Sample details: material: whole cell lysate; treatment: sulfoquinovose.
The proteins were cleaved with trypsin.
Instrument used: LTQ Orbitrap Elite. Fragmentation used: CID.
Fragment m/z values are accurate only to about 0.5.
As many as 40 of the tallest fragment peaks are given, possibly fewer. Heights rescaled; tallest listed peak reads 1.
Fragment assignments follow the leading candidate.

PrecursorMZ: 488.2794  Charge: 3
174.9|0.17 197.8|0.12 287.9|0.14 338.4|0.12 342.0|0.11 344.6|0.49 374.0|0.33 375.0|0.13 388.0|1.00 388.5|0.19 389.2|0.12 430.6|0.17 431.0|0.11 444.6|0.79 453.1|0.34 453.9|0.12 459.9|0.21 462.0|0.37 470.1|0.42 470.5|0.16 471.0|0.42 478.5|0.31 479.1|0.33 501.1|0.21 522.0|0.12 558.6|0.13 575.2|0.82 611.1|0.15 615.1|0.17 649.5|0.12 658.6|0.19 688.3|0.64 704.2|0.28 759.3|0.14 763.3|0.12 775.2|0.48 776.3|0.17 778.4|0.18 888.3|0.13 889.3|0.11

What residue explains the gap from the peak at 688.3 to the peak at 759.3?
The match is alanine (A): gap 71.0, residue mass 71.0.

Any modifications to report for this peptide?
Nope.

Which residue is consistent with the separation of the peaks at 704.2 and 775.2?
The gap amounts to 71.0; the matching residue is alanine (A) at residue mass 71.0.

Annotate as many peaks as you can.
388.0: b7++
575.2: y5
444.6: b8++
688.3: y6
344.6: y6++
775.2: b7
462.0: y4
704.2: b6
501.1: b9++
658.6: b12++
615.1: b11++
776.3: b7 iso1
759.3: y7
888.3: b8
558.6: b10++

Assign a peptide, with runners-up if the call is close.
RVGIDYALIDLSK
Confidence: secure, 99%
Other possibilities: none